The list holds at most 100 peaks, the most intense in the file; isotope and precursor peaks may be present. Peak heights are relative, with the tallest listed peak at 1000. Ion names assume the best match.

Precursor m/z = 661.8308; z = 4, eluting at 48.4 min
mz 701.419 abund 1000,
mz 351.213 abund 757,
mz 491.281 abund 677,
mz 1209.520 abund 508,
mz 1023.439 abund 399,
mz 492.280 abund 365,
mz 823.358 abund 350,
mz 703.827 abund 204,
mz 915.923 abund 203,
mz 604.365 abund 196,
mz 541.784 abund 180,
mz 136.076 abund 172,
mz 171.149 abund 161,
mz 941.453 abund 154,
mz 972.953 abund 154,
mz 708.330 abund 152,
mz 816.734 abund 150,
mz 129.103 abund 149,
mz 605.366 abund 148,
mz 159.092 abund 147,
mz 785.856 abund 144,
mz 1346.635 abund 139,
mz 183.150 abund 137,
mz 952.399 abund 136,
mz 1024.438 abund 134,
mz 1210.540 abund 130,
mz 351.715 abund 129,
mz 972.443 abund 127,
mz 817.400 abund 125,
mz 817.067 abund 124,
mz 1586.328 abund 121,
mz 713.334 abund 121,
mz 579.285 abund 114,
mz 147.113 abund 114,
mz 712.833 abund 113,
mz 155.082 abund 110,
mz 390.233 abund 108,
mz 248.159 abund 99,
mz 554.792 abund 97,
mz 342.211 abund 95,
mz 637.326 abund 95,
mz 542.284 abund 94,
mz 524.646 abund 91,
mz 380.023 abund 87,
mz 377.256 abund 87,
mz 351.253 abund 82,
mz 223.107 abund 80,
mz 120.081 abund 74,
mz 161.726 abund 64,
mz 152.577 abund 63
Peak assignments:
129.103 → y1-H2O
136.076 → imm(Y)
147.113 → y1
159.092 → imm(W)
248.159 → y2
342.211 → y7-H2O(2+)
351.213 → y7(2+)
351.715 → y7(2+)+i
390.233 → y4
491.281 → y5
492.280 → int. KSYL
579.285 → b5
604.365 → y6
605.366 → y6+i
701.419 → y7
703.827 → b12-H2O(2+)
708.330 → b6
712.833 → b12(2+)
713.334 → b12(2+)+i
823.358 → b7
952.399 → b8
972.443 → b16(2+)
972.953 → b16(2+)+i
1023.439 → b9
1024.438 → b9+i
1209.520 → b10
Best match: RAYTSEDEAWKSYLENPLTAATK
Match confidence: firm
Next best: none
Mods: none
Molecular formula: C117H178N30O40
Mass error: +4.7 ppm
Matched intensity: 70%
Cleavages seen: 13 of 22
Protein match: Grainyhead-like protein 2 homolog (GRHL2, Q6ISB3)

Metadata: Organism: Homo sapiens. Cleavage enzyme: trypsin. Frag. method: HCD.